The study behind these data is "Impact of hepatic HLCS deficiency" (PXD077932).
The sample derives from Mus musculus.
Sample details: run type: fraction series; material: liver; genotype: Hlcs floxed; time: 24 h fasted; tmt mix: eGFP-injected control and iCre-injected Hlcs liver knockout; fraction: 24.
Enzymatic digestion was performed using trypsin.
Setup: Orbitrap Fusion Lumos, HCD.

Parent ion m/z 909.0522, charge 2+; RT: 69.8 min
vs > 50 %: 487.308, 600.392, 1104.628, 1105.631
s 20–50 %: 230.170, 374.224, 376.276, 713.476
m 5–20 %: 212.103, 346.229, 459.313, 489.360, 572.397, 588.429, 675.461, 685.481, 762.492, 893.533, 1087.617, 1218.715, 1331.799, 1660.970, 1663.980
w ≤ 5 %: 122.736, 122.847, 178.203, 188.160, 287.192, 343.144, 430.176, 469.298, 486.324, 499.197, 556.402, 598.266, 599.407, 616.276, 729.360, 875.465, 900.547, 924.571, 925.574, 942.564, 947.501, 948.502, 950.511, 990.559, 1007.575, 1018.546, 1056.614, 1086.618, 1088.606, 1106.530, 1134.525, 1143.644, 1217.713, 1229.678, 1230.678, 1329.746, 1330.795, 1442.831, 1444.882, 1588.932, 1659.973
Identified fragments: 376.28 = y1+ +K(tmt); 489.36 = y2+ +L; 588.43 = y3+ +V; 675.46 = y4+ +S; 762.49 = y5+ +S; 893.53 = y6+ +M; 1007.58 = y7+ +N; 1104.63 = y8+ +P; 1217.71 = y9+ +I; 1330.80 = y10+ +L; 287.19 = b1+ +(tmt)-G; 374.22 = b2+ +S; 487.31 = b3+ +I; 600.39 = b4+ +L; 713.48 = b5+ +I; 924.57 = b7+ +PN; 1229.68 = b10+ +MSS; 1086.62 = y8-H2O+; 469.30 = b3-H2O+; 346.23 = a2+; 459.31 = a3+; 572.40 = a4+; 685.48 = a5+; 900.55 = p-NH3++; 212.10 = internal-PN; 343.14 = internal-PNM; 430.18 = internal-PNMS; 616.28 = internal-PNMSSV; 230.17 = intact tag
Peptide matches:
- (tmt)-GSILIPNMSSVLK(tmt), probability 0.99
Molecular formula: C76[13C]8H147N17[15N]2O22S
Calculated mass: 1816.0898 Da
Precursor error: +0.0 ppm
Intensity explained: 72%
Source protein: Cytochrome P450 2D10 (Cyp2d10, P24456)
Residues: 395-407
Species: Mus musculus
Residues the ladder does not order: none